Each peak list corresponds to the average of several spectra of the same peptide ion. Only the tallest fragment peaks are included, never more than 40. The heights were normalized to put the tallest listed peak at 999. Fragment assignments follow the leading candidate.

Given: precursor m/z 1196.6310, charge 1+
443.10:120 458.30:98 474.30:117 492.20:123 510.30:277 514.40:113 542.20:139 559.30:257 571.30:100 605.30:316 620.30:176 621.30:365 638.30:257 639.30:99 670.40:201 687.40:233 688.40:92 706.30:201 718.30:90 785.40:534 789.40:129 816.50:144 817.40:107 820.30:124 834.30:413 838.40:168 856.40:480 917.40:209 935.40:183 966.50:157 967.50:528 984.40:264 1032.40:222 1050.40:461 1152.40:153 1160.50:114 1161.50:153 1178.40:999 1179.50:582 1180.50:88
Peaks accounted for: y6 (785.40), y8-NH3 (967.50), y7 (856.40), b9 (1050.40), b7 (834.30), y5-NH3 (621.30), y4 (510.30), y8 (984.40), b5 (559.30), y5 (638.30), b6 (687.40), b9-H2O (1032.40), b8-H2O (917.40), b8 (935.40), y5-H2O (620.30), y7-H2O (838.40), y8-H2O (966.50), b7-H2O (816.50), y4-H2O (492.20), y5 isotope (639.30), b6 isotope (688.40)
Plausible peptides: {"LVQAFQFTDK": "secure"}
Modified residues: none
Bonds covered: 8 of 9
Protein: Peroxiredoxin-1 (Prdx1, Q63716)
Location: 159-168
Organism: Rattus norvegicus

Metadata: Organism of origin: Rattus norvegicus. Precursors were fragmented using CID. Low-resolution MS/MS; allow 0.5 m/z on fragment masses.